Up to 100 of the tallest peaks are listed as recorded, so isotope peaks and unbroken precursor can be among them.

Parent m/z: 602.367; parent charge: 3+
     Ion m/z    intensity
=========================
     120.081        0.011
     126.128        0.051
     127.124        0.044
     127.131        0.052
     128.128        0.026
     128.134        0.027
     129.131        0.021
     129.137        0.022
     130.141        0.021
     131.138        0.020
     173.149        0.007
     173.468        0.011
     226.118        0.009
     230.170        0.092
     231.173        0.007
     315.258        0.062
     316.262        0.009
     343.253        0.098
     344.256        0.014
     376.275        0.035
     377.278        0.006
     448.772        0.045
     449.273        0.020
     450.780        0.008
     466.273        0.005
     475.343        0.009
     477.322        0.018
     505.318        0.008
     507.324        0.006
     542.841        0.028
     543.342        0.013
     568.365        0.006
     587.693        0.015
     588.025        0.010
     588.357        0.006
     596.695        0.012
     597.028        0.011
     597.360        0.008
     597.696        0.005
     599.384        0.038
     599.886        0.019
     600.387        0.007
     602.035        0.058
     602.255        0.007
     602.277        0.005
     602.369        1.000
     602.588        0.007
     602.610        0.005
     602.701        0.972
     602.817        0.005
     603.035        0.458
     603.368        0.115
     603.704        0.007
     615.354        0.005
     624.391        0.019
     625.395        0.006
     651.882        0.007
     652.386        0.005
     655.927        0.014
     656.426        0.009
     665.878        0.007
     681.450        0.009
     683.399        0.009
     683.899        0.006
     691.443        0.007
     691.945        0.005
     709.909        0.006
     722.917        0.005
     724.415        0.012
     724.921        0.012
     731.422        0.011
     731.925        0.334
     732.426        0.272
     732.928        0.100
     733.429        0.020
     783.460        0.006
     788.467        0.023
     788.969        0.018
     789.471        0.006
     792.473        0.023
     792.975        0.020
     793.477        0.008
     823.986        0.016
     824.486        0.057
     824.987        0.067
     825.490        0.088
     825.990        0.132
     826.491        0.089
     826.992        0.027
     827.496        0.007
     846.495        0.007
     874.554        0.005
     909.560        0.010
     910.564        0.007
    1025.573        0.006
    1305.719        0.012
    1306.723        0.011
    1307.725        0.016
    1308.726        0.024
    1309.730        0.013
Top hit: unidentified
Observed mass: 1804.079 Da

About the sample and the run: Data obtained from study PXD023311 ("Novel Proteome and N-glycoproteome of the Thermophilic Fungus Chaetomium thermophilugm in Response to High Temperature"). The sample comes from Thermochaetoides thermophila. The sample: strain: CGMCC 3.17990; material: mycelium; medium: CCM medium; time: 3 days growth; temperature: 30, 50 and 55 °C mixed in one TMT set; fraction: 6. Digestion: trypsin. For these measurements the instrument was Q Exactive Plus and fragmentation was done by HCD.